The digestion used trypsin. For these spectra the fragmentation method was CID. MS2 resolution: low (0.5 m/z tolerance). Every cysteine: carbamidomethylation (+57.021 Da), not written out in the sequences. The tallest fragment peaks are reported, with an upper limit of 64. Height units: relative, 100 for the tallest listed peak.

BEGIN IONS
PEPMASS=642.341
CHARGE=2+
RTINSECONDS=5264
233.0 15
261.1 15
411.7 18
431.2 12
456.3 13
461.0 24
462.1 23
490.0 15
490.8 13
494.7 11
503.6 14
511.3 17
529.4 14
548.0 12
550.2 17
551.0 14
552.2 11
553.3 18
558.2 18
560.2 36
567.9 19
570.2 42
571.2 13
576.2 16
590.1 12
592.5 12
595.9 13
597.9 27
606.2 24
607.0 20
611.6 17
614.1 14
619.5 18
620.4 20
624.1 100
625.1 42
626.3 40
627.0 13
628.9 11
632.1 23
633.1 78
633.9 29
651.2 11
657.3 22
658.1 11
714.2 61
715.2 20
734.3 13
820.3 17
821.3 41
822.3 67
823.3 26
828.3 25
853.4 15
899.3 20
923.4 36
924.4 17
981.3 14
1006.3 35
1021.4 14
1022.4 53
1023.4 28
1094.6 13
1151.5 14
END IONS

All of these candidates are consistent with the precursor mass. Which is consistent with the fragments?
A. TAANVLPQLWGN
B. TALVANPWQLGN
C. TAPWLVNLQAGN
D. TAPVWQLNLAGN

The peptide is TALVANPWQLGN (B).

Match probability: 0.99
Peak assignments: 431.2 -> y4, 456.3 -> b5, 553.3 -> b6-NH3, 570.2 -> b6, 571.2 -> b6 13C, 633.1 -> prec-H2O^2, 714.2 -> y6, 715.2 -> y6 13C, 828.3 -> y7, 853.4 -> b8, 899.3 -> y8, 981.3 -> b9, 1094.6 -> b10, 1151.5 -> b11